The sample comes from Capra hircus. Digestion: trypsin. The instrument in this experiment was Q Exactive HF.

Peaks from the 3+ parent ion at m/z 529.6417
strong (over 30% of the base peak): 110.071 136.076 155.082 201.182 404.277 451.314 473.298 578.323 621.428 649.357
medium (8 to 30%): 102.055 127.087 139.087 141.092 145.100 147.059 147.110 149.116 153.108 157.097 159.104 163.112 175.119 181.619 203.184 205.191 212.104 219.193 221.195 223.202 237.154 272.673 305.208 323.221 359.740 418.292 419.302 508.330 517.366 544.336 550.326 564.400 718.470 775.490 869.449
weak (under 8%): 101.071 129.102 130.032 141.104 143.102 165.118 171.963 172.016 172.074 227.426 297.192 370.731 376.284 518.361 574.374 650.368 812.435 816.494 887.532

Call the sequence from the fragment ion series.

Precursor at m/z 529.6417 and 3+, hence neutral mass 1585.903 Da.

Reading the y ions from the C-terminus, with water plus a proton (19.018) as the start:
y1 451.314: +432.296 = K(+304.21)
y2 564.400: +113.086 = L/I
y3 621.428: +57.028 = G
y4 718.470: +97.042 = P
y5 775.490: +57.020 = G
Mass difference, last y ion to MH+: 811.42 = a gap (residues unknown)

The b series is read from the N-terminus and starts from a proton (1.007):
b1 404.277: +403.270 = V with the terminal +304.21
b? 578.323: +174.046 = maybe S + S
b? 649.357: +71.034 = A
b? 812.435: +163.078 = Y
b? 869.449: +57.014 = G

Reading, N- to C-terminus: (itraq8)-V<174.046>AYGPGLK(itraq8) (unresolved stretches are given as masses). Read L as L or I.

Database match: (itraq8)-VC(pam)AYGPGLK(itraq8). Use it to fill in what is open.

Gap 174.046 -> C(pam) (174.046)
Its calculated mass is 1585.911 Da, and the precursor gives 1585.903.

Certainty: 90%
Peaks accounted for:
136.076 → Imm-Y
212.104 → int GPG
305.208 → whole tag
359.740 → y4^2+
376.284 → a1
404.277 → b1
451.314 → y1
550.326 → a2
564.400 → y2
578.323 → b2
621.428 → y3
649.357 → b3
718.470 → y4
775.490 → y5
812.435 → b4
869.449 → b5